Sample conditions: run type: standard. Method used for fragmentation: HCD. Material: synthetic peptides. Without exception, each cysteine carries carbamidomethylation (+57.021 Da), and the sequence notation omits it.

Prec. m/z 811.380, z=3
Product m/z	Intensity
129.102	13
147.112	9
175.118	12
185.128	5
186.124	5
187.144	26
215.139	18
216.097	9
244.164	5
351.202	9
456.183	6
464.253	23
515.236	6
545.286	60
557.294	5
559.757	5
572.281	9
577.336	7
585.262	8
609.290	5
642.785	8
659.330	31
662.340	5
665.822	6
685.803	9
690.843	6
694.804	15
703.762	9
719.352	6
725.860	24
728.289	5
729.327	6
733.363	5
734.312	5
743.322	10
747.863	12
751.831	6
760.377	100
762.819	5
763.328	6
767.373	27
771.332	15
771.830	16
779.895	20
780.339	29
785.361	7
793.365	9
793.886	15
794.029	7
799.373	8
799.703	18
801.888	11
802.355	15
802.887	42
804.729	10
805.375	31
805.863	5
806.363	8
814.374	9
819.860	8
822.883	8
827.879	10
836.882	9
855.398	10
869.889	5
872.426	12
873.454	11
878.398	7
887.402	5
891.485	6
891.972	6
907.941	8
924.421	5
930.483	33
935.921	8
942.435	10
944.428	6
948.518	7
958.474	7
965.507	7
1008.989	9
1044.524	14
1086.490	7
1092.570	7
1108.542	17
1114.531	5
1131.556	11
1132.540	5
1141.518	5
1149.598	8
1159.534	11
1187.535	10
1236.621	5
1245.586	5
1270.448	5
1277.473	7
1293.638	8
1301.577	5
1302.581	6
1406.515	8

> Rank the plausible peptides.
FTVHSPDASSGTNSNGITNPCIR [0.99]

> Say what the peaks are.
y1 175.12
internal IT-CO 187.14
internal IT 215.14
internal TN 216.10
b10(2+) 515.24
y4 545.29
b5 572.28
b12-H2O(2+) 585.26
b13-NH3(2+) 642.79
y5 659.33
b14-H2O(2+) 685.80
b14(2+) 694.80
b15-NH3(2+) 743.32
b15(2+) 751.83
y6 760.38
b16-H2O(2+) 771.33
b16-NH3(2+) 771.83
b16(2+) 780.34
precursor-H2O(3+) 805.38
b17-H2O(2+) 827.88
b17(2+) 836.88
b8 855.40
y7 873.45
b18-H2O(2+) 878.40
b18(2+) 887.40
b9-H2O 924.42
y8 930.48
b19-NH3(2+) 935.92
b9 942.44
b19(2+) 944.43
y9 1044.52
b11 1086.49
y10-NH3 1114.53
y10 1131.56
a12 1159.53
b12 1187.54
y11 1245.59
b13 1301.58
b13 M+1 1302.58

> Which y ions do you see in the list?
y1, y4, y5, y6, y7, y8, y9, y10 and y11.